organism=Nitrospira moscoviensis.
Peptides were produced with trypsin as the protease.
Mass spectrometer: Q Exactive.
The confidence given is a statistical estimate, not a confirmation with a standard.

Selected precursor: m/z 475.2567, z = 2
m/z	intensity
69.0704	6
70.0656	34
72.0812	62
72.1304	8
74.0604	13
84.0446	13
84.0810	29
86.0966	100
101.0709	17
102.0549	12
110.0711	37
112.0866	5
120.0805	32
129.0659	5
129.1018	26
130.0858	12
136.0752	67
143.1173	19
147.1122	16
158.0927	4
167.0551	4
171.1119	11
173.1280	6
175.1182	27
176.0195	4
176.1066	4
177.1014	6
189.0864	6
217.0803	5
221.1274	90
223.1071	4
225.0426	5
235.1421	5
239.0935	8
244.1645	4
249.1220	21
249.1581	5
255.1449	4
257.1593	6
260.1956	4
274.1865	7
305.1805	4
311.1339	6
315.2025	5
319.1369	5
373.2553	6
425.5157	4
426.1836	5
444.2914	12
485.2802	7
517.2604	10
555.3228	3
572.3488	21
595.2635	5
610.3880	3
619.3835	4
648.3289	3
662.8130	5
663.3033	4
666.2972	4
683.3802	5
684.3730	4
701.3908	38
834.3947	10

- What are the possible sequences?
  TFEQAVVR
Reliability: secure, 99%
Could also be: -

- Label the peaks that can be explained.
  - 72.0812: immonium V
- 74.0604: a(1)
- 84.0446: immonium E-H2O
- 101.0709: immonium Q
- 102.0549: immonium E
- 112.0866: immonium R-NH3
- 120.0805: immonium F
- 158.0927: y(1)-NH3
- 175.1182: y(1)
- 221.1274: a(2)
- 249.1220: b(2)
- 257.1593: y(2)-NH3
- 274.1865: y(2)
- 373.2553: y(3)
- 444.2914: y(4)
- 555.3228: y(5)-NH3
- 572.3488: y(5)
- 683.3802: y(6)-H2O
- 701.3908: y(6)

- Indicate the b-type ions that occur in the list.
  b2.